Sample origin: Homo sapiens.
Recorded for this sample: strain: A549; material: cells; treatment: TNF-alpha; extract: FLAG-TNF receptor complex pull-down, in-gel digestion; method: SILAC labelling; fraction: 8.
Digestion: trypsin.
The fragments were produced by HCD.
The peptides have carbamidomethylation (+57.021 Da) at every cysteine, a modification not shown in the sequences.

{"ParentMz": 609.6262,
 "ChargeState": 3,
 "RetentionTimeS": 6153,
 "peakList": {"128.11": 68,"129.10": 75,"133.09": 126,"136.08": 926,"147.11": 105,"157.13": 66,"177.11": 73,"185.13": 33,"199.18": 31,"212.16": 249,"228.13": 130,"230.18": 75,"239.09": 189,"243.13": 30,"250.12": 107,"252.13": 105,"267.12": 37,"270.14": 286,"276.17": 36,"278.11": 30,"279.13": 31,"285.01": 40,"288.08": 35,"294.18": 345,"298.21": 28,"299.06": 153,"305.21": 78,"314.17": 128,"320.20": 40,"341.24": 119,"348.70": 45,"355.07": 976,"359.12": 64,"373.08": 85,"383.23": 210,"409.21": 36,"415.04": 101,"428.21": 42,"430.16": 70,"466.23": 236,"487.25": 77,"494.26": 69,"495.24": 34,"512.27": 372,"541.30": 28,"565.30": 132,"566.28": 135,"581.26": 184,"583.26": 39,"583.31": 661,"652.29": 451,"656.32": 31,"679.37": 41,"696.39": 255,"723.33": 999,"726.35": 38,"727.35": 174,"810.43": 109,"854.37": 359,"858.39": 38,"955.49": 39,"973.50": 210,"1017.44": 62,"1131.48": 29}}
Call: (+42.01)-LNLEAINYMAADGDFK (confident)
Theoretical neutral mass: 1825.8557 Da
Matched intensity: 71%
Protein: Galectin-1 (LGALS1, P09382)
Position in protein: 113-128
Taxon: Homo sapiens
Precursor neutral mass: 1825.857 Da
Ions assigned: 147.11 -> y1 | 294.18 -> y2 | 409.21 -> y3 | 466.23 -> y4 | 581.26 -> y5 | 652.29 -> y6 | 723.33 -> y7 | 854.37 -> y8 | 1017.44 -> y9 | 1131.48 -> y10 | 270.14 -> b2 | 383.23 -> b3 | 512.27 -> b4 | 583.31 -> b5 | 696.39 -> b6 | 810.43 -> b7 | 973.50 -> b8 | 129.10 -> y1-H2O | 276.17 -> y2-H2O | 252.13 -> b2-H2O | 494.26 -> b4-H2O | 495.24 -> b4-NH3 | 565.30 -> b5-H2O | 566.28 -> b5-NH3 | 679.37 -> b6-NH3 | 955.49 -> b8-H2O | 128.11 -> a1 | 157.13 -> int(AI-CO) | 185.13 -> int(AI) | 228.13 -> int(NL) | 243.13 -> int(LE) | 250.12 -> int(NY-CO) | 278.11 -> int(NY) | 288.08 -> int(DGD) | 314.17 -> int(LEA) | 359.12 -> int(ADGD) | 428.21 -> int(NLEA) | 136.08 -> Imm-Y